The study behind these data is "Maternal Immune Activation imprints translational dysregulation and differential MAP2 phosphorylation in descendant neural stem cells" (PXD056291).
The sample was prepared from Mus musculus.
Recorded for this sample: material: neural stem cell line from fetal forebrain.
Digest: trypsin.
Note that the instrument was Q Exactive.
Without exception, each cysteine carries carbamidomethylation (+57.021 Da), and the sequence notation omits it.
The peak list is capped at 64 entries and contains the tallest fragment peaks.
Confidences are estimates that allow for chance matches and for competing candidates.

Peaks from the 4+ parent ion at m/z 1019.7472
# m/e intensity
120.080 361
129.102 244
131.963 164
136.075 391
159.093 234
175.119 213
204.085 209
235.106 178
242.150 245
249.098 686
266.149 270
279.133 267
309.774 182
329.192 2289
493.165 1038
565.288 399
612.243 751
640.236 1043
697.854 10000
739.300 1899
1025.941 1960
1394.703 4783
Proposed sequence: [Gln->pyro-Glu]-QHEDFVWLHDTLTETTDYAGLIIPPAPTKPDFDGPR 60%
Identified fragments: 120.080: imm(F), 136.075: imm(Y), 159.093: imm(W), 175.119: y1, 235.106: int. YA, 242.150: int. AGL, 249.098: b2, 266.149: int. PPA, 329.192: y3, 493.165: b4, 565.288: y10²⁺, 612.243: a5, 640.236: b5, 697.854: y13²⁺, 739.300: b6, 1394.703: y13